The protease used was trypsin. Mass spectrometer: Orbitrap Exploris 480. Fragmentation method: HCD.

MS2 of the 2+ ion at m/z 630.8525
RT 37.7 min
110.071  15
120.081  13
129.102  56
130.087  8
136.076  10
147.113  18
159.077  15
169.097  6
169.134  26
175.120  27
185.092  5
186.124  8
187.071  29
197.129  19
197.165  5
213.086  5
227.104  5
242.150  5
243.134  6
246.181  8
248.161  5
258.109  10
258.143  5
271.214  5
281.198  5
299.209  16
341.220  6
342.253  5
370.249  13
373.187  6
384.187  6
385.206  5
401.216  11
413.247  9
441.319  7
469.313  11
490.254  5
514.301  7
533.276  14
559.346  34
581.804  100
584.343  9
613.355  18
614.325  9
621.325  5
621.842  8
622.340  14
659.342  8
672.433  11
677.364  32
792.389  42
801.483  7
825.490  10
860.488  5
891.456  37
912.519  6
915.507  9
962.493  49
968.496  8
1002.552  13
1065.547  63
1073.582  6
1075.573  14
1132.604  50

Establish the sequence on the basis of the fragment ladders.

The precursor appears at m/z 630.8525 with charge 2+; its neutral mass is 1259.690 Da.

Here is the y series, read from the C-terminus and starting from water plus a proton (19.018):
y1 175.120: +156.102 = R
y3 401.216: +226.096 = a gap that may be E + P (this step gives no order)
y4 514.301: +113.085 = L/I
y5 677.364: +163.063 = Y
y6 792.389: +115.025 = D
y7 891.456: +99.067 = V
y8 962.493: +71.037 = A
y9 1075.573: +113.080 = L/I
y10 1132.604: +57.031 = G
Last y -> MH+ (whole peptide): 128.09 = K

b series, N-terminal residue first, counted from a proton (1.007):
b2 186.124: +185.117 = a gap that may be G + K (this step gives no order)
b3 299.209: +113.085 = L/I
b4 370.249: +71.040 = A
b5 469.313: +99.064 = V
b6 584.343: +115.030 = D
b8 860.488: +276.145 = a gap that may be L/I + Y (this step gives no order)
Gap between the last b ion and the whole peptide (MH+, less water): 382.20 = a gap (residues unknown)

What the steps support is KGLAVDYL<gap 226.096>R; they leave the rest open. Each L may be isoleucine.

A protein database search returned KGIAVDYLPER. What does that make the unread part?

PE weighs 226.095, for the gap of 226.096.
The whole peptide comes to 1259.687 Da, against 1259.690 measured.

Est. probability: 99%
Peak assignments:
Imm-Y	136.076
b2-NH3	169.097
y1	175.120
b2	186.124
internal-GIA	242.150
a3	271.214
b3-H2O	281.198
b3	299.209
internal-GIAV	341.220
a4	342.253
b4	370.249
y3-NH3	384.187
y3	401.216
a5	441.319
b5	469.313
y4	514.301
b6	584.343
parent-H2O++	621.842
parent-NH3++	622.340
y5	677.364
y6	792.389
b8	860.488
y7	891.456
y8	962.493
y9	1075.573
y10	1132.604
Probable second peptide in the scan: DAASNEIPTLTK (2+, m/z 630.33): y1 147.113, b2 187.071, y2 248.161, b3 258.109, y5 559.346, y6 672.433, y9 1002.552, y10 1073.582